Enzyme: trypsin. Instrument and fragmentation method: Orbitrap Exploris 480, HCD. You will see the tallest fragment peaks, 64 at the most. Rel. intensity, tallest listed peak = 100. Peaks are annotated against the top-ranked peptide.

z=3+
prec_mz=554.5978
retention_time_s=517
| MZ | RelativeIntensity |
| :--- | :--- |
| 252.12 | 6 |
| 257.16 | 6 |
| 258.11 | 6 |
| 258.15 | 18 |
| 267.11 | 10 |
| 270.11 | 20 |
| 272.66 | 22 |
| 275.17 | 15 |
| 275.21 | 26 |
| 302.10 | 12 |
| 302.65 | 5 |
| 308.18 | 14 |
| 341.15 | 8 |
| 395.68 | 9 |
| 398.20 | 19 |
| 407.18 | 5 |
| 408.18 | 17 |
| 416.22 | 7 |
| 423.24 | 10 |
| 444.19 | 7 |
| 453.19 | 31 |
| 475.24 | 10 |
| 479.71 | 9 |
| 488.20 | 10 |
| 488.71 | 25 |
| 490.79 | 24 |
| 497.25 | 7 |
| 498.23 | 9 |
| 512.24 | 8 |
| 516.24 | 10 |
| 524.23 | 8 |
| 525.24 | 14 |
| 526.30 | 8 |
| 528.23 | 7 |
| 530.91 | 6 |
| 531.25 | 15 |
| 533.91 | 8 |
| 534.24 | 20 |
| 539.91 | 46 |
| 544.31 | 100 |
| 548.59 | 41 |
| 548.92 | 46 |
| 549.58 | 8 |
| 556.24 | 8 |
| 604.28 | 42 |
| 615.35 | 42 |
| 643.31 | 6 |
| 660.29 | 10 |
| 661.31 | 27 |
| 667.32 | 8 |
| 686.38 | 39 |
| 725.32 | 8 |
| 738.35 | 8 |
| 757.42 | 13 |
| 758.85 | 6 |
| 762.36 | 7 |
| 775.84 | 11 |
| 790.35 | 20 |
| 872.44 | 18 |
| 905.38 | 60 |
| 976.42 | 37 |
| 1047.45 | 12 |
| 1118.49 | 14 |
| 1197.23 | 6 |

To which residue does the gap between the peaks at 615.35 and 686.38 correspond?
The difference is 71.03, which corresponds to alanine (A), residue mass 71.04.

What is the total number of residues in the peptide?
Residue count: 17.

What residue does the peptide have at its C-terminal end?
Residue: lysine (K).

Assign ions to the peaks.
270.11: int. PGD | 272.66: y5(2+) | 275.21: y2 | 302.10: int. GED | 302.65: b6(2+) | 308.18: y6(2+) | 341.15: int. APGD | 395.68: b8(2+) | 398.20: int. PGDK | 444.19: b9-H2O(2+) | 453.19: b9(2+) | 475.24: b5 | 479.71: b10-H2O(2+) | 488.71: b10(2+) | 524.23: b11(2+) | 526.30: y5-H2O | 544.31: y5 | 604.28: b6 | 615.35: y6 | 661.31: b7 | 686.38: y7 | 757.42: y8 | 790.35: b8 | 872.44: y9 | 905.38: b9 | 976.42: b10 | 1047.45: b11 | 1118.49: b12

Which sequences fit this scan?
RGFGGEGEDAAAPGDKK
Estimated confidence: high, 90%

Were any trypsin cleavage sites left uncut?
2 (after R1 and K16).

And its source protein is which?
Sec-independent protein translocase protein TatA (tatA, Q1D854), residues 51 to 67.